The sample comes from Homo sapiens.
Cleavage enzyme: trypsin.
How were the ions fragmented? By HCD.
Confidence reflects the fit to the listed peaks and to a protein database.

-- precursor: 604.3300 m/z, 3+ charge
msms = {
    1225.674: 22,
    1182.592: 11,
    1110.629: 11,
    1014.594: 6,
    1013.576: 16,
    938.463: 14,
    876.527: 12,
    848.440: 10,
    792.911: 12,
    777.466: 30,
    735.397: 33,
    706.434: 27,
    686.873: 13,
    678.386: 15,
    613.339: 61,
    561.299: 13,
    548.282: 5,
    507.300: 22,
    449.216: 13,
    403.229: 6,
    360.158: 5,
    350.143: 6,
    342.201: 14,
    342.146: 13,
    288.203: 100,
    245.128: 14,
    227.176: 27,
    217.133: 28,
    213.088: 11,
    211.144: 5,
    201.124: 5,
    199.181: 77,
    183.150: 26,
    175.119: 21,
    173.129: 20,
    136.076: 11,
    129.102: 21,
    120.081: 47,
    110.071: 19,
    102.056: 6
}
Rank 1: LLDPFPDHVVFKDLR
Chance of being right: 0.90
Mass error: -5.3 ppm
Explained intensity: 75%
Bond coverage: 11 of 14
Taxon: Homo sapiens
Observed mass: 1809.968 Da
Residues whose order the peaks leave open: P6-D7, F11-K12
Marked peaks:
m/z 110.071: imm H
m/z 120.081: imm F
m/z 175.119: y1
m/z 199.181: a2
m/z 213.088: int. DP
m/z 217.133: int. PF-CO
m/z 227.176: b2
m/z 245.128: int. PF
m/z 288.203: y2
m/z 342.201: b3
m/z 360.158: int. DPF
m/z 403.229: y3
m/z 449.216: int. PDHV
m/z 507.300: y8++
m/z 548.282: int. PDHVV
m/z 613.339: y10++
m/z 678.386: y5
m/z 686.873: y11++
m/z 735.397: y12++
m/z 777.466: y6
m/z 792.911: y13++
m/z 876.527: y7
m/z 1013.576: y8
m/z 1225.674: y10